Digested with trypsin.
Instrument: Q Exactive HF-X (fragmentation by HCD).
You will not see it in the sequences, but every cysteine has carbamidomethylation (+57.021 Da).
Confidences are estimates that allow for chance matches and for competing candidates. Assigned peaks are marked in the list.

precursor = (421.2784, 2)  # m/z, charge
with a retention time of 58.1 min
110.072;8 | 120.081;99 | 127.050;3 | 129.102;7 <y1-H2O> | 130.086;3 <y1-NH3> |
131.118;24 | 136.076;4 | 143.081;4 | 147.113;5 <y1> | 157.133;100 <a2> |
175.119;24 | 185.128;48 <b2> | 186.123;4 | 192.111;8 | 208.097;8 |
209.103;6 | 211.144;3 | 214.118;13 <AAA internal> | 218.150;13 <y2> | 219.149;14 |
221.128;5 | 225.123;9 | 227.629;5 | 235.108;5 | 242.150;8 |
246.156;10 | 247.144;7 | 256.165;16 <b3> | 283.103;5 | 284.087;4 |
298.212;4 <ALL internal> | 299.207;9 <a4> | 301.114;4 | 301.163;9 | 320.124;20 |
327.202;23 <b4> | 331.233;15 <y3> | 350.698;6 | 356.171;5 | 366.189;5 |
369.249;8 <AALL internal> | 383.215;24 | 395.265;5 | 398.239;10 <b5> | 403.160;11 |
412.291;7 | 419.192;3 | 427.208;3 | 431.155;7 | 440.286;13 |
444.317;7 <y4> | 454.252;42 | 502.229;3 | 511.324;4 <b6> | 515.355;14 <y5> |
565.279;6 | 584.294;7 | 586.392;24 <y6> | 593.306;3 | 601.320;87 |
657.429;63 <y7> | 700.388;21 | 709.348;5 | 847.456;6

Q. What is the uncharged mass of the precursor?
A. 840.542 Da. Working: subtract the proton mass 1.00728 from the m/z, then multiply by 2.

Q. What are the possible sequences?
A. ALAAALLAK (near certain, 99%)
Apparently also in the isolation window: LQGDFVFAHAR [z=3] - y1 175.119, b2 242.150, y2 246.156, y3 383.215, y4 454.252, y5 601.320, y6 700.388, y7 847.456